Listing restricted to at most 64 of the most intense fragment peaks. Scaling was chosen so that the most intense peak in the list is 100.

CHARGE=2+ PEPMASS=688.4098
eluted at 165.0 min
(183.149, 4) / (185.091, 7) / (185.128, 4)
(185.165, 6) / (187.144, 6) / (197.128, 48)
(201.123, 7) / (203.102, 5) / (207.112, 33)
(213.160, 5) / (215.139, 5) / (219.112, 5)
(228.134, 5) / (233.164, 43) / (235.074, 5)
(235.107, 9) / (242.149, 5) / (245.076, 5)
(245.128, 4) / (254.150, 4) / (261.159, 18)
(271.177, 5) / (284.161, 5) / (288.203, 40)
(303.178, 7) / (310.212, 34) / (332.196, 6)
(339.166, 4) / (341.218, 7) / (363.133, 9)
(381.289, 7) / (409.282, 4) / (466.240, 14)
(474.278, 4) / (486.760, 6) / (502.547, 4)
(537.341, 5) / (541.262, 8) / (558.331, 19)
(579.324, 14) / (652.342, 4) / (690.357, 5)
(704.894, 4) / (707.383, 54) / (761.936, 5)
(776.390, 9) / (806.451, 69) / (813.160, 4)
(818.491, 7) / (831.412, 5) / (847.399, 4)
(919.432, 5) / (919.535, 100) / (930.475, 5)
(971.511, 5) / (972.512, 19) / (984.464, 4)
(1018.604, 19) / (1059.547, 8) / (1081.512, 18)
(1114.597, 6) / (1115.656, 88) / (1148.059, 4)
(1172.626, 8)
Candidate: FIPVLVQLYGAR
How sure: 0.99
Modifications: none
Chemical formula: C67H106N16O15
Calculated mass: 1374.8024 Da
Mass error: +2.0 ppm
Bond coverage: 8 of 11
Residues whose order the peaks leave open: F1-I2, G10-R12
Interpreted peaks:
ion	m/z
int. VL-CO	185.165
int. PV	197.128
int. VL	213.160
int. VQ	228.134
a2	233.164
int. QL	242.149
b2	261.159
y3	303.178
int. IPV	310.212
int. LVQ	341.218
int. PVLV	409.282
y4	466.240
int. PVLVQ	537.341
y10(2+)	558.331
y5	579.324
y6-NH3	690.357
y6	707.383
y7	806.451
y8	919.535
y9	1018.604
y10	1115.656

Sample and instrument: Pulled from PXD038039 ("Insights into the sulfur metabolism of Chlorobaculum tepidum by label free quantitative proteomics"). The sample is from Chlorobaculum tepidum TLS. Recorded for this sample: material: whole cell lysate; time: 20 hours post incubation. Proteins were cut into peptides with trypsin. Fragmentation: HCD.